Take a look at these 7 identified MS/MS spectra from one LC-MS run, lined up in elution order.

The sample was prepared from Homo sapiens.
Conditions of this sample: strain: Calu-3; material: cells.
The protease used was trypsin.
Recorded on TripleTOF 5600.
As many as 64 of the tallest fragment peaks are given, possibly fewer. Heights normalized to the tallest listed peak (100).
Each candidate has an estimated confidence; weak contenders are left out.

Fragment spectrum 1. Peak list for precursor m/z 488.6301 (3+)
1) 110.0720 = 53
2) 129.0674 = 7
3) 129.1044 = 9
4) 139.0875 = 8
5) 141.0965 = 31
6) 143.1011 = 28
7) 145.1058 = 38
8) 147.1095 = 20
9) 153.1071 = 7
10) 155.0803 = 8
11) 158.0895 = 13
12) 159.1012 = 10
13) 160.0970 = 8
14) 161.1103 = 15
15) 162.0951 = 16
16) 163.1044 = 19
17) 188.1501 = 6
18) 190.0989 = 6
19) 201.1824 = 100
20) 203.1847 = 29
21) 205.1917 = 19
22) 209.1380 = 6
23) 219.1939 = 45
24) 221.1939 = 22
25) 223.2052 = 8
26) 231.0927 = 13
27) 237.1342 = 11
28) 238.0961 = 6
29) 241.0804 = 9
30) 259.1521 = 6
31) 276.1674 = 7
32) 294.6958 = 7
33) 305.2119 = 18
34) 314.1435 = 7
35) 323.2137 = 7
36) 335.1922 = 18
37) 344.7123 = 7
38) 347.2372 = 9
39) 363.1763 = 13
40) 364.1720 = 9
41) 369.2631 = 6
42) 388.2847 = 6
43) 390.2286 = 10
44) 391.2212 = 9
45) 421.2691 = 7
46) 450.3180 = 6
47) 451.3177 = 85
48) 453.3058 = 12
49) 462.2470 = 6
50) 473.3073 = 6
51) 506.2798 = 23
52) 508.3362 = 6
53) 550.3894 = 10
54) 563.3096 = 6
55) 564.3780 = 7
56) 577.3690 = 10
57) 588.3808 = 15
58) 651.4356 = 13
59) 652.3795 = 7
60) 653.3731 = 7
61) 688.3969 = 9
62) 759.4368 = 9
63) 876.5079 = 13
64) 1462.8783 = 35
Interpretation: [iTRAQ8plex]-SNVTAVHK[iTRAQ8plex]
Confidence: high
Peaks accounted for: immonium H (110.0720), y2++ (294.6958), cleaved tag (305.2119), y5-H2O++ (421.2691), y1 (451.3177), b2 (506.2798), a3 (577.3690), y2 (588.3808), b4-H2O (688.3969), b5-H2O (759.4368), b6 (876.5079)

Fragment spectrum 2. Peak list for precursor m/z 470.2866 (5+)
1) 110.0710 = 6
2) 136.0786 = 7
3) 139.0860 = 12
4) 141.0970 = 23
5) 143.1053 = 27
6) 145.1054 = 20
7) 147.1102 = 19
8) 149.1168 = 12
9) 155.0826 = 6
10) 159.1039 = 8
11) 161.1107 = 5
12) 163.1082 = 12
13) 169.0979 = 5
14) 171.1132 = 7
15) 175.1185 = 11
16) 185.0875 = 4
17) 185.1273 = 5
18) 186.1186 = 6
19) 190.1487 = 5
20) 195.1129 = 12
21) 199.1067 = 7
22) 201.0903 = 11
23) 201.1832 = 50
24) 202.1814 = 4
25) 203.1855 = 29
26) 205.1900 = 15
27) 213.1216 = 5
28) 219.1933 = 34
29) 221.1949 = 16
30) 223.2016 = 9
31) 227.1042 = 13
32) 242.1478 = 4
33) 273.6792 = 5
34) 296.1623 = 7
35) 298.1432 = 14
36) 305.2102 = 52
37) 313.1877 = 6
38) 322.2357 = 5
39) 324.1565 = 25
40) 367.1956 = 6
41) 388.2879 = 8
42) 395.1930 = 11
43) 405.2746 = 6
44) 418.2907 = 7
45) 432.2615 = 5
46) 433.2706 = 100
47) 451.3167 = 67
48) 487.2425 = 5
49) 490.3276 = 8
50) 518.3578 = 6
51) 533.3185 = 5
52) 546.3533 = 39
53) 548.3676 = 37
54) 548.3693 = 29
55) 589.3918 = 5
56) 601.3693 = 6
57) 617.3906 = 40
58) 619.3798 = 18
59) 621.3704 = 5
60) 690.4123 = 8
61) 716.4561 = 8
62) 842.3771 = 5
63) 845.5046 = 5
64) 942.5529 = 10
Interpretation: [iTRAQ8plex]-QLAVAEGK[iTRAQ8plex]PPEAPK[iTRAQ8plex]
Confidence: very high
Peaks accounted for: internal AVA (242.1478), cleaved tag (305.2102), internal PPE (324.1565), internal PPEA (395.1930), a1 (405.2746), b1 (433.2706), y1 (451.3167), a2 (518.3578), b2 (546.3533), y2 (548.3693), a3 (589.3918), b3 (617.3906), b4 (716.4561), y5 (845.5046), y6 (942.5529)

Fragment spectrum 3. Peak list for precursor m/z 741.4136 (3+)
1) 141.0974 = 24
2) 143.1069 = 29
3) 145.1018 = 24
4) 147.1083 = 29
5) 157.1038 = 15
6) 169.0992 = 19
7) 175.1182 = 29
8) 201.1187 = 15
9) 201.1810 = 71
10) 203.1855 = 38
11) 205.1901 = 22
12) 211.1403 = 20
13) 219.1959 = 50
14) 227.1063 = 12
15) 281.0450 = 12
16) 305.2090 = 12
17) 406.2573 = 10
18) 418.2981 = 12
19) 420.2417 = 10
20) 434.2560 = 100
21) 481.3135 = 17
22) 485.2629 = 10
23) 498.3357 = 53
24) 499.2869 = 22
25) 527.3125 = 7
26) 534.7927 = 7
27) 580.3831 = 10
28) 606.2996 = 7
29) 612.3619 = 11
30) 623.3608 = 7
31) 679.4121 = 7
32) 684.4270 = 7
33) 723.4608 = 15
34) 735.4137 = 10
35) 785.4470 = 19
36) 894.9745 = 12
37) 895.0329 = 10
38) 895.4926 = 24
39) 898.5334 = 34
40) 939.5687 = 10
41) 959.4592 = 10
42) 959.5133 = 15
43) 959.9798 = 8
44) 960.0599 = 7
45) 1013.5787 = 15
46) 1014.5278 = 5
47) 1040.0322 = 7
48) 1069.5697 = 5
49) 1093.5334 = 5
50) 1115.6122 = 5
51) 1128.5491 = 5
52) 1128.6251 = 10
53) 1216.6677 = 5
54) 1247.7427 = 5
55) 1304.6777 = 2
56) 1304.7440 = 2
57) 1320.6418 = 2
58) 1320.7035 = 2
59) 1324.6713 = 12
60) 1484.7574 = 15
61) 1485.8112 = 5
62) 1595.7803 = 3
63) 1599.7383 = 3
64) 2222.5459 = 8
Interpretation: [iTRAQ8plex]-EPMK[iTRAQ8plex]DDITGEPLIR
Confidence: high
Peaks accounted for: y1 (175.1182), cleaved tag (305.2090), a1 (406.2573), b1 (434.2560), y4-NH3 (481.3135), y4 (498.3357), prec-H2O+++ (735.4137), y7 (785.4470), y8 (898.5334), b12-NH3++ (959.5133), y9 (1013.5787)

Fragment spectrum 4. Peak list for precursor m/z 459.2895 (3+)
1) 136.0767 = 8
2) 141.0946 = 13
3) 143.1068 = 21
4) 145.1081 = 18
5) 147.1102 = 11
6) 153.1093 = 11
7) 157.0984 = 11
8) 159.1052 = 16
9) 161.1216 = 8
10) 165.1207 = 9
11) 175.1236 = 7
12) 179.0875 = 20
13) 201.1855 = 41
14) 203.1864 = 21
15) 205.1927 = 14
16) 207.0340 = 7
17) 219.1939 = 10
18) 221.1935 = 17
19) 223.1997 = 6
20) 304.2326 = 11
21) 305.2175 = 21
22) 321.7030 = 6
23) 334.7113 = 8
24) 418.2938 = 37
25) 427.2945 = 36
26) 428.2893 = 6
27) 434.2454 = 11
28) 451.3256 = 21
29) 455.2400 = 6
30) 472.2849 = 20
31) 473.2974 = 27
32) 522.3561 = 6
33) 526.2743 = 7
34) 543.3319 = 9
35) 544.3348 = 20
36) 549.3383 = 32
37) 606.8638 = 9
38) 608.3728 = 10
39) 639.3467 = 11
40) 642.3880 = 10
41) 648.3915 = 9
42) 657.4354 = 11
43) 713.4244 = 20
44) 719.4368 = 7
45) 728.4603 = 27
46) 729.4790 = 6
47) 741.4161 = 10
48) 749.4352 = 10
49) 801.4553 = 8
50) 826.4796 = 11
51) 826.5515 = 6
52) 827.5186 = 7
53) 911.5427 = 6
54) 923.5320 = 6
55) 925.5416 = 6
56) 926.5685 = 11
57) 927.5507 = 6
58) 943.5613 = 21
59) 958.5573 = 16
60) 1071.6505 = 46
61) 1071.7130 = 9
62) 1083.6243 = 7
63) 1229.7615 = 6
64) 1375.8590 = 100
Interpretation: [iTRAQ8plex]-LADHLAK[iTRAQ8plex]
Confidence: high
Peaks accounted for: b1 (418.2938), y1 (451.3256), y2 (522.3561), a4 (713.4244), b4 (741.4161), b6 (925.5416), y6 (958.5573)

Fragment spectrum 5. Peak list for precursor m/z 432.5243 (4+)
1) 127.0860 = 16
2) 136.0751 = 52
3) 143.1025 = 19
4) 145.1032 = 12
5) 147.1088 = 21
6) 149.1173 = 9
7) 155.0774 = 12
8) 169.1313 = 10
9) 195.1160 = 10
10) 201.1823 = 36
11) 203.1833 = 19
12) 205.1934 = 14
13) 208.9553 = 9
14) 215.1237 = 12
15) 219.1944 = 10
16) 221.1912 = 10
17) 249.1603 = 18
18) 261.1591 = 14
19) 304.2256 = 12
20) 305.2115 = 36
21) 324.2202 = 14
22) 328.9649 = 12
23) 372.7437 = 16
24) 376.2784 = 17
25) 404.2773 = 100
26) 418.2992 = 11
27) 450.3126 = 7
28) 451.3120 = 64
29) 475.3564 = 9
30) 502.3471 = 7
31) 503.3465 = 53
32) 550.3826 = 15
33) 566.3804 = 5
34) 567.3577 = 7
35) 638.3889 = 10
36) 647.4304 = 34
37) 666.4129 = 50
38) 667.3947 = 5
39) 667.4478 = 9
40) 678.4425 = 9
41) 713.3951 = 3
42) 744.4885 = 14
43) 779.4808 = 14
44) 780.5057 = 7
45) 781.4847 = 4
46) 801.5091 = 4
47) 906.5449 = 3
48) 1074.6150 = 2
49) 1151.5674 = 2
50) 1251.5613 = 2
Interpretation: [iTRAQ8plex]-VVYIFGPPVK[iTRAQ8plex]
Confidence: very high
Peaks accounted for: immonium Y (136.0751), internal IF (261.1591), cleaved tag (305.2115), y3++ (324.2202), y4++ (372.7437), a1 (376.2784), b1 (404.2773), y1 (451.3120), a2 (475.3564), b2 (503.3465), y2 (550.3826), y3 (647.4304), b3 (666.4129), y4 (744.4885), b4 (779.4808), y5 (801.5091)

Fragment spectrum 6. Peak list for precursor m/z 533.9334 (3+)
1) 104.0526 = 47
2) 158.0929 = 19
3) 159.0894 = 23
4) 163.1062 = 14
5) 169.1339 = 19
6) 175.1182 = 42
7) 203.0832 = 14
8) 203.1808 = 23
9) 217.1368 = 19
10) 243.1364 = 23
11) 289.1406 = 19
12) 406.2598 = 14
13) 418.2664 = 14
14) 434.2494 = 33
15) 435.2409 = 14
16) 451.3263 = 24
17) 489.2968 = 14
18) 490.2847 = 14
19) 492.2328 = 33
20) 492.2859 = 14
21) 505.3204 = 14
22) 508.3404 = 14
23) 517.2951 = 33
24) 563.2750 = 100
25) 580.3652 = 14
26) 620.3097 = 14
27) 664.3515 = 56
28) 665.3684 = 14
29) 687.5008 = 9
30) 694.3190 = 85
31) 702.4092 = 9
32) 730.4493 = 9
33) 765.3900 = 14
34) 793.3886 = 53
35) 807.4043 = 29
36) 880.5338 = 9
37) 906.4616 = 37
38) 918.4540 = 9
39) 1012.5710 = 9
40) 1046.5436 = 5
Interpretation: [iTRAQ8plex]-ETEELMAWMR
Confidence: very high
Peaks accounted for: immonium M (104.0526), y1-NH3 (158.0929), immonium W (159.0894), y1 (175.1182), internal MA (203.0832), a1 (406.2598), b1 (434.2494), y3 (492.2328), b2-H2O (517.2951), y4 (563.2750), b3 (664.3515), y5 (694.3190), a4 (765.3900), b4 (793.3886), y6 (807.4043), b5 (906.4616)

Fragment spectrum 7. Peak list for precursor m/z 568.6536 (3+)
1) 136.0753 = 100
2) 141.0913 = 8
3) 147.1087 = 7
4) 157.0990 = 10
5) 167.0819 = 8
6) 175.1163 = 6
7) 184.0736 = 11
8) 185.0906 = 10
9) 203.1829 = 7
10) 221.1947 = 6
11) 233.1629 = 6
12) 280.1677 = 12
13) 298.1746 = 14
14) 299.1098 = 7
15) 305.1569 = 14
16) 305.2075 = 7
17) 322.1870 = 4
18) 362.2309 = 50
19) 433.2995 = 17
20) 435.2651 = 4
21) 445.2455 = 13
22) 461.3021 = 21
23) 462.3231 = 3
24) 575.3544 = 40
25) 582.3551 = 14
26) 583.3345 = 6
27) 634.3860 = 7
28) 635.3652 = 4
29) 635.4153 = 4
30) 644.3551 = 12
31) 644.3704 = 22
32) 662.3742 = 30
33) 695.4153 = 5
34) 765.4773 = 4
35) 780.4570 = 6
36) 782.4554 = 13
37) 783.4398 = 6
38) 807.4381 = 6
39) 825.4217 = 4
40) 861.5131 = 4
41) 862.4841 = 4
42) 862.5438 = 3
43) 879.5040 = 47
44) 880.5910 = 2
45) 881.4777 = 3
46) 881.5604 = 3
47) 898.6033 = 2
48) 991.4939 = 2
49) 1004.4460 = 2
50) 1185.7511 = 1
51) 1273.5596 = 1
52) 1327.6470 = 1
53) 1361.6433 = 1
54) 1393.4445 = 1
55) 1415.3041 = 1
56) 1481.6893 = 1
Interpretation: [iTRAQ8plex]-GVNSYPSLFIFR
Confidence: very high
Peaks accounted for: immonium Y (136.0753), internal PS-H2O (167.0819), y1 (175.1163), internal PS (185.0906), internal PSL (298.1746), y2-NH3 (305.1569), y2 (322.1870), b1 (362.2309), a2 (433.2995), y3 (435.2651), internal PSLF (445.2455), b2 (461.3021), b3 (575.3544), b4-H2O (644.3704), b4 (662.3742), y5 (695.4153), y6 (782.4554), b5-H2O (807.4381), b5 (825.4217), y7-H2O (861.5131), y7-NH3 (862.4841), y7 (879.5040), b7-H2O (991.4939)